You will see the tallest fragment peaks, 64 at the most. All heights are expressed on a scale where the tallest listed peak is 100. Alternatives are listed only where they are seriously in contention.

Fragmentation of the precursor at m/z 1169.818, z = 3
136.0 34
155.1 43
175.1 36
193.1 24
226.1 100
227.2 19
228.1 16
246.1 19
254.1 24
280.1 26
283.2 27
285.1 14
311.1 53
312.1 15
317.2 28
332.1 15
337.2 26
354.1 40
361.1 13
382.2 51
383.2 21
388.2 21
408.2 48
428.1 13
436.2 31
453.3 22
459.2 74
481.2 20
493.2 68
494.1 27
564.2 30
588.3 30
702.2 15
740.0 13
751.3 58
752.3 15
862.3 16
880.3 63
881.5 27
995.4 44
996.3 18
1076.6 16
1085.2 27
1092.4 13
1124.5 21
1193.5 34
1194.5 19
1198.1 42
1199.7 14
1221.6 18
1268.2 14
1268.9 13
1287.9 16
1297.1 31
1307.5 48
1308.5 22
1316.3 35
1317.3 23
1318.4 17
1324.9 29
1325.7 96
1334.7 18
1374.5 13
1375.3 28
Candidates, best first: {"[Gln->pyro-Glu]-QAPGVGAVGGAS[Phospho]PEREEVGAGYNS[Phospho]EDEYEAAAAR": 0.70, "[Gln->pyro-Glu]-QAPGVGAVGGAS[Phospho]PEREEVGAGY[Phospho]NSEDEYEAAAAR": 0.30}
Positional isomers that this scan does not fully resolve.
Protein match: OTU domain-containing protein 5 (Otud5, Q3U2S4) | Species: Mus musculus
Matched peaks (top candidate): [(175.1, "y1"), (246.1, "y2"), (317.2, "y3"), (388.2, "y4"), (459.2, "y5"), (588.3, "y6"), (751.3, "y7"), (880.3, "y8"), (995.4, "y9"), (1124.5, "y10"), (280.1, "b3"), (337.2, "b4"), (436.2, "b5"), (493.2, "b6"), (564.2, "b7"), (332.1, "b8^2"), (862.3, "y8-H2O"), (1193.5, "y11-H3PO4"), (1307.5, "y12-H3PO4"), (702.2, "b9-H2O"), (155.1, "a2"), (408.2, "a5"), (1198.1, "y22-H3PO4^2 or y21^2"), (136.0, "immonium Y"), (494.1, "b6+i"), (752.3, "y7+i"), (881.5, "y8+i"), (996.3, "y9+i"), (1194.5, "y11-H3PO4+i"), (1308.5, "y12-H3PO4+i")]

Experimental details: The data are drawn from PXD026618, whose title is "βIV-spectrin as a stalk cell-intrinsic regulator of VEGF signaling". Sample source (organism): Mus musculus. Experimental condition: material: endothelial cells; extract: phosphopeptide enrichment, TiO2. Recorded on Orbitrap Fusion Lumos. Fragment masses are of low resolution, good to about 0.5 m/z.